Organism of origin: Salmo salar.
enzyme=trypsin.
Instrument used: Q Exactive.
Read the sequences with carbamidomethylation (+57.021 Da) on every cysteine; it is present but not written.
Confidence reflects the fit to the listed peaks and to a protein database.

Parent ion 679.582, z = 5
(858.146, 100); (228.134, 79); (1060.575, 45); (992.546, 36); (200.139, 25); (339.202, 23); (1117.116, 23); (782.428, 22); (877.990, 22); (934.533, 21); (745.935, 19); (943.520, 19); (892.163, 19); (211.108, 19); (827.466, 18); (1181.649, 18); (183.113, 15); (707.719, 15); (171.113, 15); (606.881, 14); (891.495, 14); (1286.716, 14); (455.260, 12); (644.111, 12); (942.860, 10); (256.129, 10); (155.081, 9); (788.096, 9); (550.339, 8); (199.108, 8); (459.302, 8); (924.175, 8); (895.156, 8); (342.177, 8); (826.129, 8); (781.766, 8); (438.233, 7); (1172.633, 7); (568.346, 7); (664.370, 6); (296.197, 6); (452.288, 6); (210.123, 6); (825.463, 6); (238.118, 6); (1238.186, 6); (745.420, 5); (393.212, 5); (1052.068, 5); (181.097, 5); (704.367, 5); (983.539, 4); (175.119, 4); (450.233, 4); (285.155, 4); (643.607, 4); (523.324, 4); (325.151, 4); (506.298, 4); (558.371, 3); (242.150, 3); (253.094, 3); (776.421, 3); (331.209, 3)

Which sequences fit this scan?
- INLNLGPTPIQIHDLTYMFLSRGQLVKVGR (confidence 98%)

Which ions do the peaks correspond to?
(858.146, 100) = none; (228.134, 79) = b2; (1060.575, 45) = y18^2; (992.546, 36) = none; (200.139, 25) = a2; (339.202, 23) = int PIQ; (1117.116, 23) = y19^2; (782.428, 22) = none; (877.990, 22) = y15^2; (934.533, 21) = y16^2; (745.935, 19) = y13^2; (943.520, 19) = b17-H2O^2; (892.163, 19) = none; (211.108, 19) = b2-NH3; (827.466, 18) = y14^2; (1181.649, 18) = none; (183.113, 15) = none; (707.719, 15) = none; (171.113, 15) = int LG; (606.881, 14) = y11^2; (891.495, 14) = y23^3; (1286.716, 14) = none; (455.260, 12) = b4; (644.111, 12) = none; (942.860, 10) = y25^3; (256.129, 10) = int GPT; (155.081, 9) = int GP; (788.096, 9) = none; (550.339, 8) = y10^2; (199.108, 8) = int PT; (459.302, 8) = y4; (924.175, 8) = none; (895.156, 8) = none; (342.177, 8) = int NLN; (826.129, 8) = none; (781.766, 8) = none; (438.233, 7) = b4-NH3; (1172.633, 7) = y20-NH3^2; (568.346, 7) = b5; (664.370, 6) = none; (296.197, 6) = none; (452.288, 6) = int PIQI; (210.123, 6) = b2-H2O; (825.463, 6) = y21^3; (238.118, 6) = int GPT-H2O; (1238.186, 6) = none; (745.420, 5) = none; (393.212, 5) = none; (1052.068, 5) = y18-NH3^2; (181.097, 5) = int PT-H2O; (704.367, 5) = int PIQIHD; (983.539, 4) = y17-NH3^2; (175.119, 4) = y1; (450.233, 4) = none; (285.155, 4) = int NLG; (643.607, 4) = none; (523.324, 4) = none; (325.151, 4) = none; (506.298, 4) = none; (558.371, 3) = y5; (242.150, 3) = int IQ; (253.094, 3) = int HD; (776.421, 3) = none; (331.209, 3) = y3

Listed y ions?
y1, y3, y4, y5, y10, y11, y13, y14, y15, y16, y18, y19, y21, y23 and y25.

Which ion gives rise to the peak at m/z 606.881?
m/z 606.881: y11^2, the last 11 residues (LSRGQLVKVGR), charge 2+.